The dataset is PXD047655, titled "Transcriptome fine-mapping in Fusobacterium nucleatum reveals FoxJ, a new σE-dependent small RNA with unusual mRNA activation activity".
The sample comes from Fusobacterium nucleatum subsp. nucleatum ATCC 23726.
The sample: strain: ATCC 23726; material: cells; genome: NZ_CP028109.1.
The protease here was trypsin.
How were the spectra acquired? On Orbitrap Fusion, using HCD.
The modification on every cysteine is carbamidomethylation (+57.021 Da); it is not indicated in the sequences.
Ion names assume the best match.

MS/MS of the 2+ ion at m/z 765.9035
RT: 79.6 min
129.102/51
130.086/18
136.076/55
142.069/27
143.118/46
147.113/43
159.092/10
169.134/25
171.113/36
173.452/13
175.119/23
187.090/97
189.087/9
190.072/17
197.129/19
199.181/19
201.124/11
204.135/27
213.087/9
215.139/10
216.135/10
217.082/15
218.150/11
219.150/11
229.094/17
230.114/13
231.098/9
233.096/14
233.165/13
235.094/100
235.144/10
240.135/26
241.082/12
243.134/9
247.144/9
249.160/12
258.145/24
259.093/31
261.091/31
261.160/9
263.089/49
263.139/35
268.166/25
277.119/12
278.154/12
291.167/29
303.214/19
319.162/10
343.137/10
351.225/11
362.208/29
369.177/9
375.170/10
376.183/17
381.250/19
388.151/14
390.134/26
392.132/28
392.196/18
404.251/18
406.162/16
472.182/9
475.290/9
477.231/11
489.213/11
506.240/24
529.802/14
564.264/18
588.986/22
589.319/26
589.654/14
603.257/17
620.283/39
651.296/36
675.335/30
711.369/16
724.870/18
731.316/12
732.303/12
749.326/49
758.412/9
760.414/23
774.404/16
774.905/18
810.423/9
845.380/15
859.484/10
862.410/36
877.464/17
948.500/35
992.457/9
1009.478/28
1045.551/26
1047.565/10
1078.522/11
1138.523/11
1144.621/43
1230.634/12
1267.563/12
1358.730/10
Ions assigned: 147.113 y(1) +K; 204.135 y(2) +G; 319.162 y(3) +N[+0.9840]; 376.183 y(4) +G; 477.231 y(5) +T; 564.264 y(6) +S; 651.296 y(7) +S; 877.464 y(9) +LL; 948.500 y(10) +A; 1047.565 y(11) +V; 1144.621 y(12) +P; 171.113 b(2) +AV; 258.145 b(3) +S; 129.102 y(1)-H2O; 130.086 y(1)-NH3; 240.135 b(3)-H2O; 369.177 b(4)-H2O; 143.118 a(2); 268.166 PVA internal; 381.250 PVAL internal
Peptide call: AVSEPVALLSSTGN[+0.9840]GK - 99%
Modified residues: deamidation on N14
Molecular formula: C65H111N17O25
Share of listed intensity explained: 25%
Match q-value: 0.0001
Neutral mass: 1529.792 Da